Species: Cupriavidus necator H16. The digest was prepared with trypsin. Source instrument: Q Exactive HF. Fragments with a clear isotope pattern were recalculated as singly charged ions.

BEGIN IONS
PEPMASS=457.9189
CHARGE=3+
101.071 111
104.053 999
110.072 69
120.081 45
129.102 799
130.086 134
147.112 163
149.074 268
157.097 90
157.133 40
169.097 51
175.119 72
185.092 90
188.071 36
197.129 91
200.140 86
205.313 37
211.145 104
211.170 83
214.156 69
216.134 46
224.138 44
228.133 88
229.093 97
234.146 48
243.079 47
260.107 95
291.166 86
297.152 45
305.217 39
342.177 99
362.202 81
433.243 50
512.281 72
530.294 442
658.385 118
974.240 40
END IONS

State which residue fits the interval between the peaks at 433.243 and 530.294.
The two peaks differ by 97.051; this matches proline (P), residue mass 97.053.

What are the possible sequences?
- MQLNNLKPAAGSK	99%

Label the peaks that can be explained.
Imm-Q at 101.071, Imm-M at 104.053, y1-H2O+ at 129.102, y1-NH3+ at 130.086, y1+ at 147.112, PA internal at 169.097, LN-CO internal at 200.140, y2-H2O+ at 216.134, LN internal at 228.133, NN internal at 229.093, y2+ at 234.146, b2-NH3+ at 243.079, b2+ at 260.107, y3+ at 291.166, LNN internal at 342.177, y4+ at 362.202, y5+ at 433.243, y6-H2O+ at 512.281, y6+ at 530.294, y7+ at 658.385

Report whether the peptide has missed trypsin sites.
No site was missed.

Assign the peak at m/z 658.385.
m/z 658.385 is y7+: the last 7 residues (KPAAGSK), charge 1+.

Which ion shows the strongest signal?
Ion: Imm-M. m/z: 104.053. Corresponds to the immonium ion of methionine.

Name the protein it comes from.
Large ribosomal subunit protein uL15 (rplO, Q0K638), residues 1 to 13.